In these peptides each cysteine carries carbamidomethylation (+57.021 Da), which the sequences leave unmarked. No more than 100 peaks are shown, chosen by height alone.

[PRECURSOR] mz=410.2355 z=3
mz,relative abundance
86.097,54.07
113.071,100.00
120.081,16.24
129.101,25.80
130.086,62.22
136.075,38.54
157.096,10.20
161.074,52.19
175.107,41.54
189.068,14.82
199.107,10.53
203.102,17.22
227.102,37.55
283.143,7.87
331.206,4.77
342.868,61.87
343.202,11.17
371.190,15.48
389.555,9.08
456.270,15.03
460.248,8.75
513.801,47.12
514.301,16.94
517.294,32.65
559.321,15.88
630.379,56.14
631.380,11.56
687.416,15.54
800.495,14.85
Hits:
  TTPEIKVEGVR, 99%
Mass error: +1.9 ppm | Matched intensity: 39% | Backbone bonds with an ion: 6 of 10 | Organism: Pseudomonas putida | Measured neutral mass: 1227.685 Da | Order not shown by the fragments: P3-E4, G9-R11
Fragment annotation: 331.206 is y3+ | 460.248 is y4+ | 559.321 is y5+ | 687.416 is y6+ | 800.495 is y7+ | 513.801 is y9++ | 342.868 is y9+++ | 203.102 is b2+ | 456.270 is y8-H2O++ | 175.107 is a2+ | 86.097 is imm. L/I | 343.202 is y9+++ isotope | 514.301 is y9++ isotope

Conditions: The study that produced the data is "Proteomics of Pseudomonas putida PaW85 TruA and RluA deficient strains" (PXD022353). Taxonomy: Pseudomonas putida KT2440. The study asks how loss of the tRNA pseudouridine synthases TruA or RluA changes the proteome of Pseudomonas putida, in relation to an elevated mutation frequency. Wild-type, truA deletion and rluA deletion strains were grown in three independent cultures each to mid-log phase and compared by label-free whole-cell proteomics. Experimental condition: strain: PaW85 (KT2440 isogenic); material: whole cells; genotype: truA deletion; medium: M9 glucose + casamino acids; time: mid-log phase. Proteins were proteolysed with trypsin. Measurements were performed with LTQ Orbitrap XL as the instrument.